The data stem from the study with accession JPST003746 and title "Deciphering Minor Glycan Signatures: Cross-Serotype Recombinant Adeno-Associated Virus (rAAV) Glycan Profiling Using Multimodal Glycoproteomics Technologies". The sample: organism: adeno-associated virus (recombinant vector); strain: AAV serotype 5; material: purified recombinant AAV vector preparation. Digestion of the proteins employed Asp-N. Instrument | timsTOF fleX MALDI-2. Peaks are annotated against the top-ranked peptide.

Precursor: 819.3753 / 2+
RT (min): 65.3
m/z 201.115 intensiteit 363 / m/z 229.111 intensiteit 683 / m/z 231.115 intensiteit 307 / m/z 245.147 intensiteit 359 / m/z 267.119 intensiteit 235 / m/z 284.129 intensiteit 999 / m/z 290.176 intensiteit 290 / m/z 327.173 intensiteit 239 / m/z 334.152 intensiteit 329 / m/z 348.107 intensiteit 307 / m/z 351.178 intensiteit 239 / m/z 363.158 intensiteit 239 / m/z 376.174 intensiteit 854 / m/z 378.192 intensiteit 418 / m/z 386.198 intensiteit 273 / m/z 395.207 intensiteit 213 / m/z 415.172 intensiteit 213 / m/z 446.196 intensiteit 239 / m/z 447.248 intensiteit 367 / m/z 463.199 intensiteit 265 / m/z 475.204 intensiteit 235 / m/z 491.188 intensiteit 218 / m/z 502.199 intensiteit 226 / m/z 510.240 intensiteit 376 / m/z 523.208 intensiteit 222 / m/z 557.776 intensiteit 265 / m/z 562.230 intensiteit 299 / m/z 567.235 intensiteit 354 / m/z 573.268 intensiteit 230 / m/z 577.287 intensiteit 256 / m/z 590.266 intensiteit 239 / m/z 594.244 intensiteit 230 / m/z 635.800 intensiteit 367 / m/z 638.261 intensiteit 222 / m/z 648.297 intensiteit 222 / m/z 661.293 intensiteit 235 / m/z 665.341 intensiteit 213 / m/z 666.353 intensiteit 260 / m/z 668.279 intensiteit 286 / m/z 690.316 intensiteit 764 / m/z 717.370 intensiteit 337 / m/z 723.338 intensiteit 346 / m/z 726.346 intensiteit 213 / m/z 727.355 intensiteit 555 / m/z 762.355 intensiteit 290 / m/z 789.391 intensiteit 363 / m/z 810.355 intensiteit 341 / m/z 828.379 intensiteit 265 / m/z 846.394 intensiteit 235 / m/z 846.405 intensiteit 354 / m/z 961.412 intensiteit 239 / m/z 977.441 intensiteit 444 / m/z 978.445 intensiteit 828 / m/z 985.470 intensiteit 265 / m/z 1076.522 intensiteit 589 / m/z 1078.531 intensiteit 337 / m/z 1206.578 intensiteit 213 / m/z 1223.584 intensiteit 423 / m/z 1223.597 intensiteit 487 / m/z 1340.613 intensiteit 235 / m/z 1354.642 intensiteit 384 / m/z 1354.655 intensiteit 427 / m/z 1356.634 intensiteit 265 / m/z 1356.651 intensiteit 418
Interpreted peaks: 284.129 [b3] | 351.178 [internal-VNH] | 395.207 [internal-HEK] | 415.172 [b4] | 562.230 [b5] | 661.293 [b6] | 690.316 [y5] | 726.346 [y12²⁺] | 789.391 [y6] | 810.355 [precursor-H2O²⁺] | 846.405 [y7] | 977.441 [y8] | 1076.522 [y9] | 1206.578 [y10-NH3] | 1223.584 [y10] | 1354.642 [y11]
Peptide call: DAPMFVMGVNHEKY, probability 99%
Monoisotopic mass: 1636.7378 Da; Bonds covered: 8 of 13; Precursor neutral mass: 1636.736 Da